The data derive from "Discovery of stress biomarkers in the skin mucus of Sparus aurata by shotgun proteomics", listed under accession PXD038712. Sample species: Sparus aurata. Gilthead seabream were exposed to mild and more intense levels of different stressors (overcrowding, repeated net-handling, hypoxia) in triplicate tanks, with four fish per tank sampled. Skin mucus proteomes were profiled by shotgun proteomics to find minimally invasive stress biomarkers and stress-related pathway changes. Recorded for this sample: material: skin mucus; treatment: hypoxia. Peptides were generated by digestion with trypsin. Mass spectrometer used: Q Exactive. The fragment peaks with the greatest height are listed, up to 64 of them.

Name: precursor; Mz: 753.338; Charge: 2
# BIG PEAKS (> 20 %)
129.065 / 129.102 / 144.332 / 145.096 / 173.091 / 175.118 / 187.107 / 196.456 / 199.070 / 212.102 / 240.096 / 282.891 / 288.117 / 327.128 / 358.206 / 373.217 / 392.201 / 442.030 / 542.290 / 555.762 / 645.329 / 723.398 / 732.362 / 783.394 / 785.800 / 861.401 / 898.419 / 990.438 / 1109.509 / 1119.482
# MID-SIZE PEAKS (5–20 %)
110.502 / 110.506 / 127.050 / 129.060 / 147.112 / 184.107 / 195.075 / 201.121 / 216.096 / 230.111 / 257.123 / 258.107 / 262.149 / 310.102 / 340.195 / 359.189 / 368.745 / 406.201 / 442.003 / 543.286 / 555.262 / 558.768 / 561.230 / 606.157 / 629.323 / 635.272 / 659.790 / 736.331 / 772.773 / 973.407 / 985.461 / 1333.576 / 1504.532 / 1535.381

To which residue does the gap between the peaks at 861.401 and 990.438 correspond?
The match is glutamate (E): gap 129.037, residue mass 129.043.

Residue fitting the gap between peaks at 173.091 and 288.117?
The separation is 115.026, consistent with aspartate (D) at residue mass 115.027.

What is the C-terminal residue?
R, that is, arginine.

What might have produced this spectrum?
TADVEEESNSAPTR
Assignment confidence: very strong, 99%
Competing matches: none found

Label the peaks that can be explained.
b3: 288.117
y10: 1119.482
y9: 990.438
y3: 373.217
y8: 861.401
b2: 173.091
a2: 145.096
y1: 175.118
y6: 645.329
y7: 732.362
y12: 1333.576
y9-NH3: 973.407
Looks chimeric with: LSQESSEQSGNPNDPGSPSPNK (3+, m/z 752.67): y1 147.112, b2 201.121, y3 358.206, y5 542.290, y6 629.323, y8 783.394, y9 898.419, y11 1109.509